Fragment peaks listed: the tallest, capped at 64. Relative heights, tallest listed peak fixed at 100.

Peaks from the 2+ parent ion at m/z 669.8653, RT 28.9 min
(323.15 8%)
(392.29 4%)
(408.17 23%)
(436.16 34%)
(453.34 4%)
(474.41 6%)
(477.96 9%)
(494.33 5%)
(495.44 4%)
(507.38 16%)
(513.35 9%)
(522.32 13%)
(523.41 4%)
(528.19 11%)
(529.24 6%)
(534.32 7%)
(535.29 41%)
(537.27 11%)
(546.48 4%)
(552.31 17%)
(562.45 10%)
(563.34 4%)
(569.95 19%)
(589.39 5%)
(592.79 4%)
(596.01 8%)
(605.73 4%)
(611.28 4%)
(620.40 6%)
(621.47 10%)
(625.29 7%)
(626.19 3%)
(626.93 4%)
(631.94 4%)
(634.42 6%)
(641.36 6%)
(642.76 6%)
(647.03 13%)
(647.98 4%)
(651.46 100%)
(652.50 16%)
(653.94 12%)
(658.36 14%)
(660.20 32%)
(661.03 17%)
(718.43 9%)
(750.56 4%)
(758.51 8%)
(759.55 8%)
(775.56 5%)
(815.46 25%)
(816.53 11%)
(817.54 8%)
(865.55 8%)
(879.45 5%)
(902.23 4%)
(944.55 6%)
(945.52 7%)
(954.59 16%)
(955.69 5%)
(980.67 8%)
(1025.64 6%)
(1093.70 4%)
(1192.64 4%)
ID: VTIAHVEDDIVK
Chance of being right: 99%
Calculated mass: 1337.7191 Da; Bonds covered: 11 of 11; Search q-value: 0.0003; From protein: Intracellular iron chaperone frataxin (fra, Q797E6); Protein positions: 69-80; Organism: Bacillus subtilis; Neutral mass: 1337.716 Da; Order not shown by the fragments: none
Matched peaks:
m/z 474.41: y4
m/z 477.96: y8^2+
m/z 494.33: a5
m/z 513.35: y9^2+
m/z 522.32: b5
m/z 523.41: b5 13C
m/z 569.95: y10^2+
m/z 589.39: y5
m/z 620.40: y11^2+
m/z 621.47: b6
m/z 718.43: y6
m/z 750.56: b7
m/z 865.55: b8
m/z 954.59: y8
m/z 955.69: y8 13C
m/z 980.67: b9
m/z 1025.64: y9
m/z 1093.70: b10
m/z 1192.64: b11

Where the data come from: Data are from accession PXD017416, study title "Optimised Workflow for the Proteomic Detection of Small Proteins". Source organism: Bacillus subtilis subsp. subtilis str. 168. Recorded for this sample: strain: 168 trp+; material: cells (intracellular proteins); extract: Lys-C digest; method: LTQ Orbitrap Elite, CID. Ions fragmented via CID. Fragment masses are of low resolution, good to about 0.5 m/z.